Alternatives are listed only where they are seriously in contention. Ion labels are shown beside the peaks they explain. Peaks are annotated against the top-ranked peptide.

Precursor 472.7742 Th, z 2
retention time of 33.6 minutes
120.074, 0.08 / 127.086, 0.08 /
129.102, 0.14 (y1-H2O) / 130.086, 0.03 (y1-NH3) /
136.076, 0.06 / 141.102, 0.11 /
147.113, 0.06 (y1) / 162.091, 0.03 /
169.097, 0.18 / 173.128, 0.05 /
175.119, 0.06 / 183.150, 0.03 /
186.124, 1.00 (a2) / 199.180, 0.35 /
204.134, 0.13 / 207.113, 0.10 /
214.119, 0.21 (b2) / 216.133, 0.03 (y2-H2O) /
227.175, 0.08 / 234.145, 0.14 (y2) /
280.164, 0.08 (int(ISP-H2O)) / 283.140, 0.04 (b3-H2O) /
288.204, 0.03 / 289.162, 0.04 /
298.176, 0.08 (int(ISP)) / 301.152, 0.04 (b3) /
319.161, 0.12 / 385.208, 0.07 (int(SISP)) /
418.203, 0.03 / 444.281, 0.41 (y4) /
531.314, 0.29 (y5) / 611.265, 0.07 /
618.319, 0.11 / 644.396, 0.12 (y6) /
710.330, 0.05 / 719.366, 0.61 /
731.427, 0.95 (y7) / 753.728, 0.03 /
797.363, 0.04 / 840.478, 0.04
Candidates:
1. NVSISPISK	firm
Elemental formula: C41H73N11O14; Precursor error: +0.0 ppm; Matched intensity: 59%; Backbone bonds with an ion: 6 of 8; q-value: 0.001; Source protein: Uncharacterized protein (PF3D7_1013300, Q8IJR2); Protein's organism: Plasmodium falciparum

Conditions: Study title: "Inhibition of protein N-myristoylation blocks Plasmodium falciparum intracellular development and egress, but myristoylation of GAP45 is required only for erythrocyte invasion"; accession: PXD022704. Sample source (organism): Plasmodium falciparum 3D7. Experimental condition: strain: 3D7; material: schizont-stage parasites (saponin-lysed infected erythrocytes); treatment: vehicle (DMSO); time: 11 hours labelling, 34 to 45 hours post-invasion; medium: RPMI 1640 with Albumax II; extract: YnMyr-labelled proteins, neutravidin enriched. Enzyme: trypsin. Instrument: Q Exactive.